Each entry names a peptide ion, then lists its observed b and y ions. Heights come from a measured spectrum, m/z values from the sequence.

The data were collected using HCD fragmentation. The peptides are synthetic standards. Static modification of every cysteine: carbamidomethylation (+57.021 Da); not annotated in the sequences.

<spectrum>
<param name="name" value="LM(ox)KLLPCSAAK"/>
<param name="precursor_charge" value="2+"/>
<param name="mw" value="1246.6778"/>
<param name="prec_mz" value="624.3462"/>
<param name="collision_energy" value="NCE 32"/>
<mass_to_charge>147.113 218.150 261.127 376.219 389.222 494.286 502.306 536.250 567.804 615.390 633.302 746.387 859.471 987.566</mass_to_charge>
<intensity>32.0 12.0 15.0 5.0 12.0 16.0 15.0 4.0 12.0 10.0 100.0 53.0 45.0 55.0</intensity>
<label>"y1+" "y2+" "b2+" "y4+" "b3+" "y9++" "b4+" "y5+" "y10++" "b5+" "y6+" "y7+" "y8+" "y9+"</label>
</spectrum>

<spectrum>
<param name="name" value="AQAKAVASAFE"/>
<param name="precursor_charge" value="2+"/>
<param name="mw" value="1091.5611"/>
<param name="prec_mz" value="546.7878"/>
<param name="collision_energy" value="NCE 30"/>
<mass_to_charge>148.060 200.103 271.140 295.129 364.208 470.272 569.341 640.378 727.410 798.447 893.473 945.515</mass_to_charge>
<intensity>61.0 19.0 10.0 96.0 10.0 9.0 18.0 18.0 24.0 100.0 18.0 13.0</intensity>
<label>"y1+" "b2+" "b3+" "y2+" "b8++" "b5+" "b6+" "b7+" "b8+" "b9+" "y9+" "b10+"</label>
</spectrum>

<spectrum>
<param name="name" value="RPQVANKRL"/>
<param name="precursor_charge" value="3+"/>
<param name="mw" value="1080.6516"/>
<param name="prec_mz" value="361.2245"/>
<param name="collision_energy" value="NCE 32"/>
<mass_to_charge>191.614 254.161 265.674 288.203 382.220 416.298 481.288 530.341 552.325 601.378 700.446</mass_to_charge>
<intensity>23.0 62.0 4.0 9.0 100.0 18.0 31.0 50.0 8.0 48.0 7.0</intensity>
<label>"b3++" "b2+" "y4++" "y2+" "b3+" "y3+" "b4+" "y4+" "b5+" "y5+" "y6+"</label>
</spectrum>

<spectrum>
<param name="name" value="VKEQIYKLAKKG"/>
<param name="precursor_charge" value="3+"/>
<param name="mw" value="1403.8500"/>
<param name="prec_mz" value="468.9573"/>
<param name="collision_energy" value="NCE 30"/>
<mass_to_charge>204.134 228.171 258.679 322.726 332.229 357.213 403.266 404.258 460.800 485.272 501.803 516.350 524.829 589.351 598.356 601.369 644.445 653.398 761.419 807.509 889.514 920.593 1048.651 1073.635 1177.694</mass_to_charge>
<intensity>34.0 13.0 6.0 6.0 11.0 4.0 17.0 10.0 4.0 6.0 3.0 28.0 7.0 96.0 9.0 4.0 17.0 100.0 6.0 15.0 2.0 8.0 1.0 1.0 2.0</intensity>
<label>"y2+" "b2+" "y5++" "y6++" "y3+" "b3+" "y4+" "y7++" "y8++" "b4+" "b8++" "y5+" "y9++" "y10++" "b5+" "b10++" "y6+" "y11++" "b6+" "y7+" "b7+" "y8+" "y9+" "b9+" "y10+"</label>
</spectrum>

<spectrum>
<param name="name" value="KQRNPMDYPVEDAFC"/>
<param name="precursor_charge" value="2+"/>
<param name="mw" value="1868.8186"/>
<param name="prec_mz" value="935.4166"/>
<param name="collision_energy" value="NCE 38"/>
<mass_to_charge>179.048 257.161 326.117 413.262 435.716 517.248 527.305 565.774 615.308 624.358 679.830 737.343 755.398 837.345 870.425 1033.488 1229.609 1358.652 1473.679 1544.716</mass_to_charge>
<intensity>85.0 1.0 29.0 10.0 11.0 14.0 17.0 11.0 5.0 4.0 1.0 5.0 6.0 2.0 100.0 25.0 3.0 2.0 13.0 2.0</intensity>
<label>"y1+" "b2+" "y2+" "b3+" "b7++" "b8++" "b4+" "b9++" "b10++" "b5+" "b11++" "b12++" "b6+" "y7+" "b7+" "b8+" "b10+" "b11+" "b12+" "b13+"</label>
</spectrum>

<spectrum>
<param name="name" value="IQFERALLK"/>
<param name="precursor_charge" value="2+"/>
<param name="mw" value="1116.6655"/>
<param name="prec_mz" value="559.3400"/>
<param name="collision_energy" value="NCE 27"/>
<mass_to_charge>147.113 242.150 260.197 373.203 373.281 389.218 429.745 438.769 444.318 486.287 502.798 518.261 600.419 729.462 745.399 858.483 876.530 971.567 1004.589</mass_to_charge>
<intensity>42.0 37.0 25.0 4.0 4.0 3.0 14.0 9.0 3.0 4.0 55.0 5.0 7.0 9.0 7.0 56.0 100.0 70.0 15.0</intensity>
<label>"y1+" "b2+" "y2+" "b6++" "y3+" "b3+" "b7++" "y7++" "y4+" "b8++" "y8++" "b4+" "y5+" "y6+" "b6+" "b7+" "y7+" "b8+" "y8+"</label>
</spectrum>

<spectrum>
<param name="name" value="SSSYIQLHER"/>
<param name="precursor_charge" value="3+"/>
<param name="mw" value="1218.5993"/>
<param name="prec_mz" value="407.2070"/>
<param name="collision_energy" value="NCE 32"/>
<mass_to_charge>175.071 175.119 221.114 277.656 304.162 341.685 398.227 441.220 479.759 523.275 554.305 682.363 795.447 958.510</mass_to_charge>
<intensity>28.0 28.0 6.0 3.0 22.0 7.0 23.0 52.0 7.0 5.0 73.0 100.0 50.0 5.0</intensity>
<label>"b2+" "y1+" "y3++" "y4++" "y2+" "y5++" "y6++" "y3+" "y7++" "y8++" "y4+" "y5+" "y6+" "y7+"</label>
</spectrum>

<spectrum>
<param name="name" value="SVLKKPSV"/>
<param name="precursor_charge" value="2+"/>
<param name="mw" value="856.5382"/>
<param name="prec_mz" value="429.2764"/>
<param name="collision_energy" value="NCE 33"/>
<mass_to_charge>187.108 300.192 302.171 336.226 385.760 430.266 558.361 653.434 671.445 770.513</mass_to_charge>
<intensity>27.0 3.0 2.0 7.0 5.0 100.0 27.0 3.0 58.0 1.0</intensity>
<label>"b2+" "b3+" "y3+" "y6++" "y7++" "y4+" "y5+" "b6+" "y6+" "y7+"</label>
</spectrum>

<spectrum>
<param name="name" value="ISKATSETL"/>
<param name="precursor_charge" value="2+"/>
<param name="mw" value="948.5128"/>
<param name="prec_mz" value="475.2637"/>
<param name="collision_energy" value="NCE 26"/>
<mass_to_charge>132.102 201.123 233.150 329.218 359.193 362.192 400.255 409.716 418.722 449.224 501.303 550.272 588.335 621.309 717.378 749.404 818.425 836.436</mass_to_charge>
<intensity>75.0 19.0 86.0 3.0 12.0 2.0 7.0 39.0 1.0 3.0 17.0 2.0 6.0 3.0 70.0 41.0 86.0 100.0</intensity>
<label>"y1+" "b2+" "y2+" "b3+" "b7++" "y3+" "b4+" "b8++" "y8++" "y4+" "b5+" "y5+" "b6+" "y6+" "b7+" "y7+" "b8+" "y8+"</label>
</spectrum>

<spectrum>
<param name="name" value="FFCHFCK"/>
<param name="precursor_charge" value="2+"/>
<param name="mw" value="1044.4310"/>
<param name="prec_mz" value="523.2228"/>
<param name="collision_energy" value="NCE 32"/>
<mass_to_charge>147.113 295.144 296.139 307.143 376.154 449.689 454.212 455.175 591.271 592.234 739.302 751.301 898.370</mass_to_charge>
<intensity>20.0 19.0 4.0 36.0 27.0 53.0 42.0 8.0 46.0 15.0 8.0 100.0 40.0</intensity>
<label>"y1+" "b2+" "y4++" "y2+" "y5++" "y6++" "y3+" "b3+" "y4+" "b4+" "b5+" "y5+" "y6+"</label>
</spectrum>

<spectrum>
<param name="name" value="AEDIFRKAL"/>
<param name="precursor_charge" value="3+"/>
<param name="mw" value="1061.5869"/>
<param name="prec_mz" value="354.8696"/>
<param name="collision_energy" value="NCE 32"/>
<mass_to_charge>132.102 201.087 203.139 317.705 331.234 374.247 430.735 431.761 487.335 634.404 747.488 860.462 862.515</mass_to_charge>
<intensity>20.0 7.0 8.0 10.0 8.0 14.0 4.0 4.0 15.0 100.0 16.0 5.0 9.0</intensity>
<label>"y1+" "b2+" "y2+" "y5++" "y3+" "y6++" "b7++" "y7++" "y4+" "y5+" "y6+" "b7+" "y7+"</label>
</spectrum>

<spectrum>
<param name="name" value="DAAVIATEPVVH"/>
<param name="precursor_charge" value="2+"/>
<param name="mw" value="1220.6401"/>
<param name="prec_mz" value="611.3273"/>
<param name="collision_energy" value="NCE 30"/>
<mass_to_charge>156.077 187.071 255.145 258.108 357.177 451.266 470.261 541.298 580.309 642.346 681.357 752.394 865.478 964.546</mass_to_charge>
<intensity>9.0 32.0 13.0 100.0 46.0 34.0 7.0 2.0 4.0 2.0 18.0 40.0 47.0 6.0</intensity>
<label>"y1+" "b2+" "y2+" "b3+" "b4+" "y4+" "b5+" "b6+" "y5+" "b7+" "y6+" "y7+" "y8+" "y9+"</label>
</spectrum>